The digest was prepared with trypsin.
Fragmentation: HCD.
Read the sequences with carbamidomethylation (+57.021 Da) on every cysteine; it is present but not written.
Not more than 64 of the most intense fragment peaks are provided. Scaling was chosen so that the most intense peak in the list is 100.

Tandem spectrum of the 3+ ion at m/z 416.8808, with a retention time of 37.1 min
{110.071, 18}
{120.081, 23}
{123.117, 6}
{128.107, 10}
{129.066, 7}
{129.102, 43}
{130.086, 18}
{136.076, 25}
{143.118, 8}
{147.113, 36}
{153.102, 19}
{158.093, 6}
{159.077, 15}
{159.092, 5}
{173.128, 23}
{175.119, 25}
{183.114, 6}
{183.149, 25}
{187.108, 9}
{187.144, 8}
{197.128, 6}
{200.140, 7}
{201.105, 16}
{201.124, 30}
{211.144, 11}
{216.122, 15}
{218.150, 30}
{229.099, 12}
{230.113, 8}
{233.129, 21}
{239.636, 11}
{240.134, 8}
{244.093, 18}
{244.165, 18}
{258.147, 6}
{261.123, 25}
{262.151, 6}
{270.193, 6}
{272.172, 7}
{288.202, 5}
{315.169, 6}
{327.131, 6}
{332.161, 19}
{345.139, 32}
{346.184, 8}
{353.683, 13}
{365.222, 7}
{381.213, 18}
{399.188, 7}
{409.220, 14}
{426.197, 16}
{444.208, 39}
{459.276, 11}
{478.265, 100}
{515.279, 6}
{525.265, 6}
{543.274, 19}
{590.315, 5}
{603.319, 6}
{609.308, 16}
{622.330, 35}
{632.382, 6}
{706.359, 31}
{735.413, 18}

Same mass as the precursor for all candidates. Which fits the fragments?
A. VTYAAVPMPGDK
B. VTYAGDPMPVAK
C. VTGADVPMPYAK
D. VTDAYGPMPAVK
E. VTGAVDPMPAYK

Result: C, VTGADVPMPYAK.

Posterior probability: 0.99
Marked peaks:
478.265 y4
129.102 y1-H2O
444.208 b5
147.113 y1
345.139 int(TGAD)
706.359 y6
201.124 b2
218.150 y2
136.076 immonium Y
261.123 int(PY)
173.128 a2
233.129 int(PY-CO)
332.161 int(PYA)
543.274 b6
130.086 y1-NH3
244.093 int(GAD)
381.213 y3
201.105 int(PM-CO)
426.197 b5-H2O
609.308 y5
159.077 int(TG)
353.683 y6++
229.099 int(PM)
239.636 y4++
240.134 b3-H2O
230.113 int(TGA)
200.140 y2-H2O
129.066 int(GA)
183.114 b2-H2O
197.128 int(VP)
515.279 a6
525.265 b6-H2O
258.147 b3